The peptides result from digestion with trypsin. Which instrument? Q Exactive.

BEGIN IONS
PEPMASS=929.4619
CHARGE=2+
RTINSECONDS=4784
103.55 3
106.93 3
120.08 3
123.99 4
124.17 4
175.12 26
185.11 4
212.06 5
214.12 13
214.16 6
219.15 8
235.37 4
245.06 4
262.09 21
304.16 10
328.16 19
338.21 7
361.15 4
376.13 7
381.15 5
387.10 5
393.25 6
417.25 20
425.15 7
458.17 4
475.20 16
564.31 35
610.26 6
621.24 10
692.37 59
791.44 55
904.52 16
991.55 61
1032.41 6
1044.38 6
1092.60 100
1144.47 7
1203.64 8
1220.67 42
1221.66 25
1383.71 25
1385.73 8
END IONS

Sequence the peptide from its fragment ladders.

The precursor sits at m/z 929.4619 with charge 2+, so the neutral mass is 1856.909 Da.

With water plus a proton (19.018) as the starting point, the y ladder from the C-terminus reads:
y1 175.12: +156.10 = R
y2 304.16: +129.04 = E
y3 417.25: +113.09 = L/I
y4 564.31: +147.06 = F
y5 692.37: +128.06 = Q
y6 791.44: +99.07 = V
y7 904.52: +113.08 = L/I
y8 991.55: +87.03 = S
y9 1092.60: +101.05 = T
y10 1220.67: +128.07 = Q
Intact peptide (MH+) less the final y ion: 637.25 = unidentified residues

The b series goes from the N-terminus, and its starting value is a proton (1.007):
b2 214.12: +213.11 = possibly G + R, or N + V
b3 328.16: +114.04 = N
b4 475.20: +147.04 = M(+15.99)

The complement of y 1220.67 lies 163.05 from b 475.20: Y

That gives (213.11 Da)NM(ox)YQTSLVQFLER; these steps do not settle the rest. Leu and Ile weigh the same, so both are written L.

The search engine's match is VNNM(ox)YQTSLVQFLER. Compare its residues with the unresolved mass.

213.11 Da is VN, whose residues add up to 213.111.
Whole peptide: calculated 1856.909 Da, measured 1856.909.

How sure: secure, 99%
Annotated peaks: 175.12 = y1, 304.16 = y2, 417.25 = y3, 564.31 = y4, 692.37 = y5, 791.44 = y6, 904.52 = y7, 991.55 = y8, 1092.60 = y9, 1220.67 = y10, 1383.71 = y11, 214.12 = b2, 328.16 = b3, 475.20 = b4, 1203.64 = y10-NH3, 458.17 = b4-NH3, 621.24 = b5-NH3, 262.09 = internal NM(ox), 376.13 = internal NNM(ox), 425.15 = internal NM(ox)Y, 120.08 = immonium F